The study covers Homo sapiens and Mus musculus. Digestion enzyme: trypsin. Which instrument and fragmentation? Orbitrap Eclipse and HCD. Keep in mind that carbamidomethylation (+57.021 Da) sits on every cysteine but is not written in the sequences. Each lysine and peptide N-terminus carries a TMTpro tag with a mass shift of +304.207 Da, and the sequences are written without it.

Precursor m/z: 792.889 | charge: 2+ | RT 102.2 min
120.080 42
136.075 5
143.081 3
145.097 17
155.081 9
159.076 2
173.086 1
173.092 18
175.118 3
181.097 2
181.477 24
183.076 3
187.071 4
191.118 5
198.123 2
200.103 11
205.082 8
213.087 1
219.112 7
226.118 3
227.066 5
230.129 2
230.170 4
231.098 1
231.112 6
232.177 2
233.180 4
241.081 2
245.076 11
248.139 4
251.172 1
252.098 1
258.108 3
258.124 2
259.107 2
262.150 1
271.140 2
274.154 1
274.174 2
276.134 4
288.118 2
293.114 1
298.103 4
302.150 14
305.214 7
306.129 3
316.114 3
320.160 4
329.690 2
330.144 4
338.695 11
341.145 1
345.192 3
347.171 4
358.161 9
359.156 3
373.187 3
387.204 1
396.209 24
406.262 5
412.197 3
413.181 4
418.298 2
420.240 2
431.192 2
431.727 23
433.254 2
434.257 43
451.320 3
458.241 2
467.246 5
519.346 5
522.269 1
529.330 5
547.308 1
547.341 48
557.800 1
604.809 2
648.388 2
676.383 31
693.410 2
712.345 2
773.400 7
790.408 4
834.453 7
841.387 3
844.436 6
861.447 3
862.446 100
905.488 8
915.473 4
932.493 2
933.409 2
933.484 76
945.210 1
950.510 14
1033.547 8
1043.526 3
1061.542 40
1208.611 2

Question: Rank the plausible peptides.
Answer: EIEDAAQFATAD (very high, 99%)

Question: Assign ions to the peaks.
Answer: imm F at 120.080; int. AA at 143.081; int. AT-CO at 145.097; int. AT-H2O at 155.081; int. AT at 173.092; y2-H2O at 187.071; int. FA-CO at 191.118; int. AQ at 200.103; y2 at 205.082; int. FA at 219.112; int. ED-H2O at 227.066; int. ED at 245.076; int. QF-CO at 248.139; int. DAA at 258.108; int. AAQ at 271.140; int. QF at 276.134; y3-H2O at 288.118; int. EDA-H2O at 298.103; int. FAT-H2O at 302.150; tag ion at 305.214; y3 at 306.129; int. EDA at 316.114; int. FAT at 320.160; int. AQF at 347.171; int. IED at 358.161; y4-H2O at 359.156; a1 at 406.262; b1 at 434.257; a2 at 519.346; b2-H2O at 529.330; b2 at 547.341; a3 at 648.388; b3 at 676.383; b4-H2O at 773.400; a5 at 834.453; b5-H2O at 844.436; b5 at 862.446; a6 at 905.488; b6-H2O at 915.473; b6 at 933.484; a7 at 1033.547; b7-H2O at 1043.526; b7 at 1061.542; b8 at 1208.611

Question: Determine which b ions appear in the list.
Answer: b1, b2, b3, b5, b6, b7 and b8.

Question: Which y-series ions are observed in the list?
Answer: y2 and y3.